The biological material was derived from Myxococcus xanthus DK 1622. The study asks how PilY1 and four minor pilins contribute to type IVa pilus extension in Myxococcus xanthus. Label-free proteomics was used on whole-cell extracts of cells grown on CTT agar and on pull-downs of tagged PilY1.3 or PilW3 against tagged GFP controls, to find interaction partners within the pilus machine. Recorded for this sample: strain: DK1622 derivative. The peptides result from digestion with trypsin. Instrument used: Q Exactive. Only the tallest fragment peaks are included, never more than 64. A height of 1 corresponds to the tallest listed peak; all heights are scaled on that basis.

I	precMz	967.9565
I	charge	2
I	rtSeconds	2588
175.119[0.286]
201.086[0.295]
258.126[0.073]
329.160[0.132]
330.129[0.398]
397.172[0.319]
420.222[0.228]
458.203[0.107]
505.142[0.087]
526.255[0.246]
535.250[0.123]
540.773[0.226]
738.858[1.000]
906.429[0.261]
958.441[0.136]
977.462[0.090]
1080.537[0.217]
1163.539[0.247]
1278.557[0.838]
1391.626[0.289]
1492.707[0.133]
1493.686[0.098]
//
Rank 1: AEELTIN[Deamidated]GEASGNIDASSR
Confidence: 99%
Lower-ranked matches: none
Mods: deamidation on N7 | Molecular formula: C77H127N23O35 | Precursor mass error: +6.2 ppm | Matched intensity: 61% | Cleavages seen: 11 of 18 | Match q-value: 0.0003 | Protein: Bactofilin BacN (bacN, Q1D3H0) | Taxon: Myxococcus xanthus | Measured neutral mass: 1933.898 Da | Order not shown by the fragments: A1-E2, G8-E9, S11-I14, A16-S18
Peak annotations: y1 175.119, b2 201.086, b3 330.129, y4 420.222, b5-H2O 526.255, y5 535.250, y9 906.429, b9 958.441, y10 977.462, y12 1163.539, y13 1278.557, y14 1391.626, y15 1492.707